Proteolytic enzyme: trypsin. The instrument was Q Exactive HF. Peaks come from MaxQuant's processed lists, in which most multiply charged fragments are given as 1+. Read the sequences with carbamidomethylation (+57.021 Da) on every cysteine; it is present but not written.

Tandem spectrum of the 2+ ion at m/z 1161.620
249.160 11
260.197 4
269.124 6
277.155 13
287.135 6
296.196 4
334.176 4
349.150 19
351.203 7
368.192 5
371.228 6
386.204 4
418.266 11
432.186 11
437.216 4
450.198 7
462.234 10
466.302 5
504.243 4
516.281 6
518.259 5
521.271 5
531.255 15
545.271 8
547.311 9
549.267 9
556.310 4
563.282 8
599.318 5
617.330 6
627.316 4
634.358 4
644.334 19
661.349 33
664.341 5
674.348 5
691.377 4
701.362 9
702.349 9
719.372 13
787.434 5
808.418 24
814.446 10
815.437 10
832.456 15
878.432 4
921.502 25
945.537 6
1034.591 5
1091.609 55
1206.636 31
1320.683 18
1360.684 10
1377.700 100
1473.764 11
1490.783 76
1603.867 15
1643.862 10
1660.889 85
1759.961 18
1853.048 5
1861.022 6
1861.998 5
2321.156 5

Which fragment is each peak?
260.197 -> y2; 418.266 -> y4; 547.311 -> y5; 661.349 -> y6; 808.418 -> y7; 921.502 -> y8; 1034.591 -> y9; 1091.609 -> y10; 1206.636 -> y11; 1320.683 -> y12; 1377.700 -> y13; 1490.783 -> y14; 1603.867 -> y15; 1660.889 -> y16; 1759.961 -> y17; 277.155 -> b2; 334.176 -> b3; 462.234 -> b4; 563.282 -> b5; 719.372 -> b7; 832.456 -> b8; 945.537 -> b9; 1360.684 -> y13-NH3; 1473.764 -> y14-NH3; 545.271 -> b5-H2O; 644.334 -> b6-H2O; 701.362 -> b7-H2O; 702.349 -> b7-NH3; 814.446 -> b8-H2O; 249.160 -> a2; 691.377 -> a7; 269.124 -> int. GQT-H2O; 287.135 -> int. GQT; 349.150 -> int. YGQ; 371.228 -> int. TVGI; 386.204 -> int. GQTV; 450.198 -> int. YGQT; 504.243 -> int. LFNE

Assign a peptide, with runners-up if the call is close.
IYGQTVGIIGNN(deam)GILFNESALK (prob. 99%)

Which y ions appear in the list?
y2, y4, y5, y6, y7, y8, y9, y10, y11, y12, y13, y14, y15, y16 and y17.

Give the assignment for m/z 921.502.
m/z 921.502 is labelled y8, which refers to the last 8 residues (LFNESALK), charge 1+.

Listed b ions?
b2, b3, b4, b5, b7, b8 and b9.